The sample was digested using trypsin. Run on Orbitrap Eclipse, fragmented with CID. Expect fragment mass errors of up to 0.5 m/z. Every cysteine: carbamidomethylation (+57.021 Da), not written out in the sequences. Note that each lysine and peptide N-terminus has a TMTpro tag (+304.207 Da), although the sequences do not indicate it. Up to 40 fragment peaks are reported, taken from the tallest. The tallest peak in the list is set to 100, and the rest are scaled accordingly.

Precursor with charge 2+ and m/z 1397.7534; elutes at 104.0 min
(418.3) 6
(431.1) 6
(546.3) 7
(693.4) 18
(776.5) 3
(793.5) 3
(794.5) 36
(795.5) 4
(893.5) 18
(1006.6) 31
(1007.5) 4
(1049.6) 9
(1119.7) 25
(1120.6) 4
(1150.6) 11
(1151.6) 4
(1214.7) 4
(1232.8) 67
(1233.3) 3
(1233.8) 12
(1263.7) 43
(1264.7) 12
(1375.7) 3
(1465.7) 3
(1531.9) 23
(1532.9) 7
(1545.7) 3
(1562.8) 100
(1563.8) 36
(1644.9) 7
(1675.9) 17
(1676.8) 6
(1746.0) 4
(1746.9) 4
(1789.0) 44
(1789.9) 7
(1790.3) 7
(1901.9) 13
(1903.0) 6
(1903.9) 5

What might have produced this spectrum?
IQFTPDLLPSDITGVSIFDQQR, probability 99%

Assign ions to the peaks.
418.3 b1, 431.1 y3, 693.4 b3 or y5, 776.5 b4-H2O, 794.5 b4, 795.5 b4 iso1, 893.5 y7, 1006.6 b6, 1007.5 b6 iso1, 1049.6 y9, 1119.7 b7, 1120.6 b7 iso1, 1150.6 y10, 1151.6 y10 iso1, 1214.7 b8-H2O, 1232.8 b8, 1263.7 y11, 1264.7 y11 iso1, 1465.7 y13, 1531.9 b11, 1532.9 b11 iso1, 1545.7 y14-NH3, 1562.8 y14, 1563.8 y14 iso1, 1644.9 b12, 1675.9 y15, 1676.8 y15 iso1, 1746.0 b13, 1746.9 b13 iso1, 1789.0 y16, 1789.9 y16 iso1, 1901.9 b15, 1903.0 b15 iso1

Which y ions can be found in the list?
y3, y7, y9, y10, y11, y13, y14, y15 and y16.